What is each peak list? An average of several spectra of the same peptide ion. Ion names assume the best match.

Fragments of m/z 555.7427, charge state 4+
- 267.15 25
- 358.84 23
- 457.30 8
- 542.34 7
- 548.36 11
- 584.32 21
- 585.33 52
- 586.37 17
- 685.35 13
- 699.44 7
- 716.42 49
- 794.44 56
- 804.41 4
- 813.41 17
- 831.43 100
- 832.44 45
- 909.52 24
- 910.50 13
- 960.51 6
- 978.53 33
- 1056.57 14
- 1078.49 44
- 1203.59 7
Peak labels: 585.33 [y4+] | 716.42 [y5+ +M] | 358.84 [y5++] | 831.43 [y6+ +D] | 978.53 [y7+ +F] | 548.36 [b9++] | 267.15 [y2-NH3+] | 699.44 [y5-NH3+] | 813.41 [y6-H2O+] | 586.37 [y4+ M+1] | 832.44 [y6+ M+1]
Candidate: WDPLHETTDFFDMDWHK
Posterior probability: 90%
Not ruled out: none
Molecular formula: C103H134N24O30S
Monoisotopic mass: 2218.9418 Da
Share of listed intensity explained: 64%

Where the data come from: The sample analysed here came from Zea mays. Note that fragmentation was by HCD. Fragment tolerance: 0.5 m/z.